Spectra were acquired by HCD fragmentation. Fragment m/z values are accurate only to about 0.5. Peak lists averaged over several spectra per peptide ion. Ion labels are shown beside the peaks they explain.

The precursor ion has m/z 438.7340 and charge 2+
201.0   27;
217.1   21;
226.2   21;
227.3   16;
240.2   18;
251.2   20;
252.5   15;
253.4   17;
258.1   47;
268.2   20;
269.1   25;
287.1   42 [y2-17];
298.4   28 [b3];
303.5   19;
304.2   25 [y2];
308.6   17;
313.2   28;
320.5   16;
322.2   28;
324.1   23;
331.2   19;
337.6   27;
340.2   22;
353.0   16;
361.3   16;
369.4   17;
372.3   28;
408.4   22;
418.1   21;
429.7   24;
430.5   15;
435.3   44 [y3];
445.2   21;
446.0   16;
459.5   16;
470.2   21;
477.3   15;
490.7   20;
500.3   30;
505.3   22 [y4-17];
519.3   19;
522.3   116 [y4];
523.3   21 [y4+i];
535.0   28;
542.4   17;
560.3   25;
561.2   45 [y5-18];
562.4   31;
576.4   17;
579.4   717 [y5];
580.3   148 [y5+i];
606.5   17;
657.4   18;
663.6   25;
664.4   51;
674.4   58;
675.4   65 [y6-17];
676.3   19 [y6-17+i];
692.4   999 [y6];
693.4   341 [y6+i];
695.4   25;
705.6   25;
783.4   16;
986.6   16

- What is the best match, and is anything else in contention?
  AILGSMER, probability 0.99

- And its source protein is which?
  Threonine--tRNA ligase (thrS, P0A8M3), residues 513 to 520.

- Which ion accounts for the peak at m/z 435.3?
  The ion observed at m/z 435.3 is y3. It represents the last 3 residues (MER), charge 1+.

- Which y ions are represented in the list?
  y2, y3, y4, y5 and y6.

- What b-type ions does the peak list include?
  b3.